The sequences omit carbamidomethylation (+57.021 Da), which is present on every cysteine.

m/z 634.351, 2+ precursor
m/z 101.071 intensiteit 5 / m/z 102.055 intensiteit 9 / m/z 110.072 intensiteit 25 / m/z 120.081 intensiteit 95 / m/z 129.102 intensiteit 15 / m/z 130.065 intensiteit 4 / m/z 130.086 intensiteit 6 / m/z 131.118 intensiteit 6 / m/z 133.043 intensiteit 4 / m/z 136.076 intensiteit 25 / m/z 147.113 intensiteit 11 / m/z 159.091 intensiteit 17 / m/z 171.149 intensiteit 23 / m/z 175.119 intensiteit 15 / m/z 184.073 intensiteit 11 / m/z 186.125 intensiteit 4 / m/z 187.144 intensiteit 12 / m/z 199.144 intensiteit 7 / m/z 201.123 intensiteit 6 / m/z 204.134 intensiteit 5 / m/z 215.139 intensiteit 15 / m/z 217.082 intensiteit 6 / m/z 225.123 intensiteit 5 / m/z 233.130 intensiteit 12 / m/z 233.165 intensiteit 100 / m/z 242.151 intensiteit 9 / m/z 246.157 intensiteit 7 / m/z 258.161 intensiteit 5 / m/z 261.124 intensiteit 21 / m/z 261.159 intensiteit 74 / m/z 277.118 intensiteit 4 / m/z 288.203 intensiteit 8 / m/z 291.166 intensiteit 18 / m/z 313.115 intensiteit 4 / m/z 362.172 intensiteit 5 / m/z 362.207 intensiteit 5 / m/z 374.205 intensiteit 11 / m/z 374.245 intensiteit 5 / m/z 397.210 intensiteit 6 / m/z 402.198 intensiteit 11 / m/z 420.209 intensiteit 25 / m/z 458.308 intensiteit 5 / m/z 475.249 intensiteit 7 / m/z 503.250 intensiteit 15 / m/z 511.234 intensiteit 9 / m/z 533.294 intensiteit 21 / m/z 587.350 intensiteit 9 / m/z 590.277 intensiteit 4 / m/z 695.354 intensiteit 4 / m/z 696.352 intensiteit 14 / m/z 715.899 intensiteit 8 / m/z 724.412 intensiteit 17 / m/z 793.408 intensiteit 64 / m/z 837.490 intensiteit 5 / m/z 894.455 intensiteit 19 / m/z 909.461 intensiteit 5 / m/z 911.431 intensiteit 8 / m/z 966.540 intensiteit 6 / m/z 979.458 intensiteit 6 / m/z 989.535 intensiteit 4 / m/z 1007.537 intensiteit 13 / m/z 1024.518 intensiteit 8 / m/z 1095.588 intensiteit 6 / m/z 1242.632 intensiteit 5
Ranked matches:
  LFLTPYIESGK | 99%
Modifications: none
Molecular formula: C61H94N12O17
Theoretical neutral mass: 1266.6860 Da
Backbone bonds with an ion: 9 of 10
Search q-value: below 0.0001
Observed mass: 1266.687 Da
Residues whose order the peaks leave open: L1-F2
What each peak is:
ion	m/z
immonium E	102.055
immonium F	120.081
y1-18	129.102
y1-17	130.086
immonium Y	136.076
y1	147.113
y2-18	186.125
int LT-28	187.144
y2	204.134
int LT	215.139
int ES	217.082
int PY-28	233.130
a2	233.165
int PY	261.124
b2	261.159
y3	291.166
int TPY	362.172
int FLT	362.207
int PYI	374.205
b3	374.245
y7^2	397.210
y4-18	402.198
y4	420.209
int PYIE	503.250
y5	533.294
int PYIES	590.277
y6	696.352
y7	793.408
y8	894.455
y9-18	989.535
y9	1007.537

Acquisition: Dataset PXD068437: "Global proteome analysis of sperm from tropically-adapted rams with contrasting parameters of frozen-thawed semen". Origin (species): Ovis aries. Experimental condition: strain: hair sheep. Enzyme used for proteolysis: trypsin. Note that the instrument was Q Exactive Plus.